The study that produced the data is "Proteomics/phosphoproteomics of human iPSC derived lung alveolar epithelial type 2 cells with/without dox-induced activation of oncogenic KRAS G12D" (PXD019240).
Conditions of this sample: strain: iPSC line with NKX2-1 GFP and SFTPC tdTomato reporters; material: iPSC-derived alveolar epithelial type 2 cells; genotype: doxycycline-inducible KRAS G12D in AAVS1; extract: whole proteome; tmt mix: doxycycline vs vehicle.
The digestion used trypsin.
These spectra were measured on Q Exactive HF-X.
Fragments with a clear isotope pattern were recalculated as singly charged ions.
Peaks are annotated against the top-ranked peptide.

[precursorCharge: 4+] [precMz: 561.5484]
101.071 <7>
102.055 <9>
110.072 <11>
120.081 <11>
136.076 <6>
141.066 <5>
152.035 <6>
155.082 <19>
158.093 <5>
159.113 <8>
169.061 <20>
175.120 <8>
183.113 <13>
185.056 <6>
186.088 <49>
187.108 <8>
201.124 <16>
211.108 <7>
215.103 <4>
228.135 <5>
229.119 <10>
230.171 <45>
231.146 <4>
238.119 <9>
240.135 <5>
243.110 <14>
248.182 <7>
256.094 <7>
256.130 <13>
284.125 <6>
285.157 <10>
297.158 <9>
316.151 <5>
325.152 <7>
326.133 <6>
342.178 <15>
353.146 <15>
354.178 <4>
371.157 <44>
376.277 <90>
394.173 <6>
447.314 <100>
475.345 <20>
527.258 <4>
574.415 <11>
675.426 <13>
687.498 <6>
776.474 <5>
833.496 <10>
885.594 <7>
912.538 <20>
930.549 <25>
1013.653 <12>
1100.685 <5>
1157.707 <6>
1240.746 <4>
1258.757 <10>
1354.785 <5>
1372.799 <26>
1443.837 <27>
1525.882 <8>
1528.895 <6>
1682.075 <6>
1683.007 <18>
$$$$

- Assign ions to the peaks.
  376.28 -> y1 +K[+229.1629], 447.31 -> y2 +A, 675.43 -> y4 +DL, 776.47 -> y5 +T, 833.50 -> y6 +G, 930.55 -> y7 +P, 186.09 -> b2 +GQ, 285.16 -> b3 +V, 342.18 -> b4 +G, 527.26 -> b6 +GQ, 912.54 -> y7-18, 169.06 -> b2-17, 325.15 -> b4-17, 158.09 -> a2, 155.08 -> int(PG), 159.11 -> int(VS-28), 187.11 -> int(VS), 201.12 -> int(VE-28), 211.11 -> int(VE-18), 215.10 -> int(VD), 228.14 -> int(QV), 229.12 -> int(VE), 238.12 -> int(SAP-18), 243.11 -> int(GGQ), 256.13 -> int(SAP), 316.15 -> int(SVE), 371.16 -> int(DSAP), 101.07 -> imm Q, 102.06 -> imm E, 230.17 -> intact tag

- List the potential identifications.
  GQVGGQVSVEVDSAPGTDLAK[+229.1629] (99%)

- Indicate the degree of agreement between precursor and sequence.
  Error in ppm: 0.0 (calculated m/z 561.5484).

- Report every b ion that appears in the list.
  b2, b3, b4 and b6.

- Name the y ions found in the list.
  y1, y2, y4, y5, y6 and y7.